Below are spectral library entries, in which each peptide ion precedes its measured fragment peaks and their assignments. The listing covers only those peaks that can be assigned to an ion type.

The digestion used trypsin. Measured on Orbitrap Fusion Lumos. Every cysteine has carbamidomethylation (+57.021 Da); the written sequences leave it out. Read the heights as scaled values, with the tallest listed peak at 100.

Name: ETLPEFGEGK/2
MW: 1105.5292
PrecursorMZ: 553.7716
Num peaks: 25
102.054 2 a1+
120.080 2 imm(F)
129.102 8 y1-H2O+
130.085 2 y1-NH3+
147.112 6 y1+
186.122 1 y2-H2O+
199.107 5 int PE-CO
203.102 4 a2+
204.134 6 y2+
213.086 16 b2-H2O+
227.102 8 int PE
231.096 7 b2+
326.169 5 b3-H2O+
333.175 1 y3+
334.138 1 int EFG
374.170 2 int PEF
390.197 8 y4+
519.257 1 y5-H2O+
537.265 20 y5+
560.235 7 int PEFGE
648.299 2 y6-H2O+
666.307 12 y6+
745.344 2 y7-H2O+
763.360 100 y7+
876.445 8 y8+
Certainty: 0.99

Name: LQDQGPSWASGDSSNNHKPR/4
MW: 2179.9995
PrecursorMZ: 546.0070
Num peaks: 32
110.071 7 imm(H)
145.061 9 int SG
159.091 63 imm(W)
175.119 11 y1+
242.149 11 b2+
244.092 7 int QD
260.087 6 int SGD
272.171 56 y2+
274.119 5 int SW
357.176 6 b3+
400.265 24 y3+
485.232 6 b4+
537.327 10 y4+
542.256 13 b5+
590.780 6 y11-H2O++
651.372 7 y5+
708.335 9 b7-H2O+
726.338 19 b7+
748.387 6 y6-NH3+
765.413 9 y6+
852.448 8 y7+
922.453 16 y8-NH3+
939.473 49 y8+
1037.475 7 y9-NH3+
1054.500 18 y9+
1094.500 8 y10-NH3+
1111.520 51 y10+
1181.531 25 y11-NH3+
1198.553 100 y11+
1251.576 24 y12-H2O+
1269.593 50 y12+
1438.641 5 y13-NH3+
Certainty: 0.99

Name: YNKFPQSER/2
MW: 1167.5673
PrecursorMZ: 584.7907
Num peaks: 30
120.081 1 imm(F)
136.076 20 imm(Y)
158.092 1 y1-NH3+
175.119 6 y1+
198.123 1 int PQ-CO
226.118 9 int PQ
243.145 5 int NK
250.118 2 a2+
261.086 3 b2-NH3+
276.169 2 int KF
278.113 7 b2+
304.161 1 y2+
308.654 2 y5++
388.196 2 b3-H2O+
389.180 7 b3-NH3+
390.212 1 int NKF
391.192 2 y3+
406.210 3 b3+
503.257 2 y8++
519.249 3 y4+
535.266 4 b4-H2O+
536.254 4 b4-NH3+
553.276 17 b4+
599.280 3 y5-NH3+
616.303 100 y5+
746.340 2 y6-NH3+
763.370 50 y6+
891.464 26 y7+
1005.513 3 y8+
1168.569 12 prec+
Certainty: 0.99

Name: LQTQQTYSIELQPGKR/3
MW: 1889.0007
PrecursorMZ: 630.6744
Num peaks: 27
101.071 9 imm(Q)
136.076 13 imm(Y)
175.119 30 y1+
212.102 10 int QT-H2O
225.123 18 b2-NH3+
229.148 6 y4++
230.113 24 int QT
242.150 33 b2+
358.175 9 int QTQ
440.263 8 y4-NH3+
457.287 100 y4+
568.321 7 y5-NH3+
585.346 30 y5+
682.350 6 b6-H2O+
698.430 41 y6+
701.379 7 y12-H2O++
765.412 6 y13-H2O++
824.933 7 y14++
827.473 66 y7+
932.446 7 b8-H2O+
940.557 31 y8+
1027.590 69 y9+
1190.650 36 y10+
1291.697 36 y11+
1402.733 22 y12-NH3+
1419.757 15 y12+
1759.899 5 y15-NH3+
Certainty: 0.99

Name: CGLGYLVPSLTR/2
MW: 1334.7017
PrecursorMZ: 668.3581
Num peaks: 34
133.043 9 a1+
136.076 5 imm(Y)
171.113 2 int GL
175.119 7 y1+
190.064 7 a2+
193.097 2 int GY-CO
218.059 48 b2+
221.092 2 int GY
228.134 2 int GLG
276.167 2 y2+
303.148 9 a3+
313.132 2 b3-H2O+
331.143 39 b3+
334.176 8 int LGY
388.164 11 b4+
391.194 2 int GLGY
476.284 5 y4+
523.232 12 a5+
551.230 7 b5+
555.324 2 y5-H2O+
556.309 13 y5-NH3+
573.335 99 y5+
636.319 7 a6+
646.301 3 b6-H2O+
664.312 4 b6+
672.402 51 y6+
745.373 2 b7-H2O+
767.475 2 y7-H2O+
785.487 69 y7+
948.549 36 y8+
987.564 2 y9-H2O+
1005.571 100 y9+
1118.656 15 y10+
1175.675 4 y11+
Certainty: 0.99